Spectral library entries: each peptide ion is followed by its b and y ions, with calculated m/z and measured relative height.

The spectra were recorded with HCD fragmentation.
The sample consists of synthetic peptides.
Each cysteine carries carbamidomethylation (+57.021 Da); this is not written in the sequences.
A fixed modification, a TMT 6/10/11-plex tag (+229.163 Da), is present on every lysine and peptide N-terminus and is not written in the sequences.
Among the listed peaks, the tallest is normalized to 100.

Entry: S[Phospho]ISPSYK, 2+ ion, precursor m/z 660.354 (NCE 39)
362.216,"6.0" y(4)++
376.276,"44.0" y(1)
397.169,"24.0" b(1)
539.339,"26.0" y(2)
597.285,"2.0" b(3)
626.371,"14.0" y(3)
723.424,"100.0" y(4)
810.456,"52.0" y(5)
923.540,"20.0" y(6)

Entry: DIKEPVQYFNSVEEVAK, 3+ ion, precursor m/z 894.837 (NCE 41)
345.197,"47.0" b(1)
376.276,"70.0" y(1)
408.273,"14.0" b(3)++
447.313,"62.0" y(2)
458.281,"19.0" b(2)
472.794,"60.0" b(4)++
521.321,"37.0" b(5)++
546.381,"33.0" y(3)
570.855,"60.0" b(6)++
634.884,"100.0" b(7)++
675.424,"22.0" y(4)
716.416,"28.0" b(8)++
789.950,"10.0" b(9)++
804.466,"29.0" y(5)
815.539,"15.0" b(3)
846.972,"12.0" b(10)++
890.488,"6.0" b(11)++
903.535,"9.0" y(6)
944.582,"27.0" b(4)
990.567,"11.0" y(7)
1041.635,"5.0" b(5)
1104.610,"10.0" y(8)
1140.703,"10.0" b(6)
1251.678,"4.0" y(9)
1268.761,"7.0" b(7)
1414.742,"2.0" y(10)

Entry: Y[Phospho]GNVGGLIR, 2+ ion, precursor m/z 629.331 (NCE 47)
175.119,"100.0" y(1)
288.203,"13.0" y(2)
393.235,"1.0" y(8)++
401.287,"5.0" y(3)
458.309,"7.0" y(4)
473.200,"18.0" b(1)
515.330,"16.0" y(5)
530.221,"8.0" b(2)
614.398,"8.0" y(6)
644.264,"47.0" b(3)
728.441,"3.0" y(7)
743.333,"8.0" b(4)
785.463,"7.0" y(8)
800.354,"17.0" b(5)
857.376,"33.0" b(6)
970.460,"4.0" b(7)
1083.544,"2.0" b(8)

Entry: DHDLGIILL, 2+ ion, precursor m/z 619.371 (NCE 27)
245.186,"14.0" y(2)
355.687,"2.0" b(4)++
358.270,"3.0" y(3)
384.198,"31.0" b(5)++
440.740,"100.0" b(6)++
497.282,"82.0" b(7)++
553.824,"17.0" b(8)++
597.283,"2.0" b(3)
710.367,"2.0" b(4)
767.389,"7.0" b(5)
880.473,"20.0" b(6)
993.557,"11.0" b(7)

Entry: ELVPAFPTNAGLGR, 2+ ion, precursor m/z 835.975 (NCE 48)
175.119,"10.0" y(1)
232.140,"3.0" y(2)
345.224,"2.0" y(3)
359.213,"100.0" b(1)
402.246,"4.0" y(4)
472.297,"47.0" b(2)
571.365,"21.0" b(3)
587.326,"3.0" y(6)
668.418,"2.0" b(4)
688.374,"1.0" y(7)
739.455,"7.0" b(5)
785.426,"5.0" y(8)
886.524,"2.0" b(6)
932.495,"1.0" y(9)
1003.532,"1.0" y(10)
1100.585,"7.0" y(11)
1199.653,"1.0" y(12)

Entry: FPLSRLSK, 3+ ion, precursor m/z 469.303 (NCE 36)
232.158,"2.0" y(2)++
288.700,"1.0" y(3)++
366.750,"3.0" y(4)++
376.276,"28.0" y(1)
377.239,"97.0" b(1)
410.266,"5.0" y(5)++
415.758,"32.0" b(5)++
466.808,"3.0" y(6)++
472.300,"3.0" b(6)++
474.291,"8.0" b(2)
515.335,"100.0" y(7)++
576.392,"56.0" y(3)
587.375,"42.0" b(3)
674.407,"15.0" b(4)
932.609,"1.0" y(6)
1029.662,"7.0" y(7)

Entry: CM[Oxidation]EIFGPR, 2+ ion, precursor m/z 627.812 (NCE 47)
175.119,"81.8" y(1)
272.172,"36.4" y(2)
329.193,"40.9" y(3)
390.201,"100.0" b(1)
476.262,"29.5" y(4)
537.236,"6.8" b(2)
589.346,"75.0" y(5)
666.279,"25.0" b(3)
718.388,"20.5" y(6)
779.363,"6.8" b(4)

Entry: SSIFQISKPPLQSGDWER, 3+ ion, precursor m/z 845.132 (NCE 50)
175.119,"84.0" y(1)
304.162,"8.0" y(2)
317.202,"48.0" b(1)
404.234,"100.0" b(2)
490.241,"62.0" y(3)
517.318,"68.0" b(3)
662.289,"3.0" y(5)
664.387,"46.0" b(4)
675.413,"4.0" b(8)++
749.321,"6.0" y(6)
792.445,"36.0" b(5)
877.380,"3.0" y(7)
905.529,"5.0" b(6)
990.464,"3.0" y(8)
992.561,"2.0" b(7)
1087.517,"6.0" y(9)
1184.569,"8.0" y(10)